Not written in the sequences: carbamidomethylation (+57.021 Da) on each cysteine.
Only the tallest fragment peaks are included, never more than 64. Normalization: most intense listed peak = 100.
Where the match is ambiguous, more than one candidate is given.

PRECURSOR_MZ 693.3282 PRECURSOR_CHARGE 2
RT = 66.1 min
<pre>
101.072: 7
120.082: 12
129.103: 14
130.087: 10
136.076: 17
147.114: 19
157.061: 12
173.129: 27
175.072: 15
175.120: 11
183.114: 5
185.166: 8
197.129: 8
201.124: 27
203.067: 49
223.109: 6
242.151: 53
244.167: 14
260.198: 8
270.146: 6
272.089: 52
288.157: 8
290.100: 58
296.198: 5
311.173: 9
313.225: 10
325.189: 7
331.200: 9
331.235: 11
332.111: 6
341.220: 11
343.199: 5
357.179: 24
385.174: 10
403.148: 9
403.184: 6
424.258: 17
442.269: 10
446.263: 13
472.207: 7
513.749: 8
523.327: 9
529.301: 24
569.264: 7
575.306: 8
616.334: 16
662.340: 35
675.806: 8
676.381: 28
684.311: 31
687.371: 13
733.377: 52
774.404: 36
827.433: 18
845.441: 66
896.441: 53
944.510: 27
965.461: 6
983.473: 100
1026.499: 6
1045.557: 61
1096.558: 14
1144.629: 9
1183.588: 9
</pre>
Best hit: SDSLSYASEDALK (confidence 99%)
Modifications: none; Chemical formula: C58H92N14O25; Calculated mass: 1384.6358 Da; Intensity explained: 53%; Protein's organism: Homo sapiens; Neutral mass: 1384.642 Da; Order taken from the database: S1-D2
Fragment assignments: 147.11 (y1); 260.20 (y2); 331.24 (y3); 446.26 (y4); 575.31 (y5); 662.34 (y6); 733.38 (y7); 896.44 (y8); 983.47 (y9); 1096.56 (y10); 1183.59 (y11); 203.07 (b2); 290.10 (b3); 403.18 (b4); 129.10 (y1-H2O); 130.09 (y1-NH3); 313.23 (y3-H2O); 965.46 (y9-H2O); 272.09 (b3-H2O); 385.17 (b4-H2O); 472.21 (b5-H2O); 175.07 (a2); 173.13 (int. SL-CO); 183.11 (int. SL-H2O); 201.12 (int. SL); 270.15 (int. SLS-H2O); 288.16 (int. SLS); 332.11 (int. SED); 403.15 (int. ASED); 136.08 (immonium Y)

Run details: The material is from Homo sapiens. Experimental condition: material: saliva; clinical group: healthy. Dissociation method: HCD.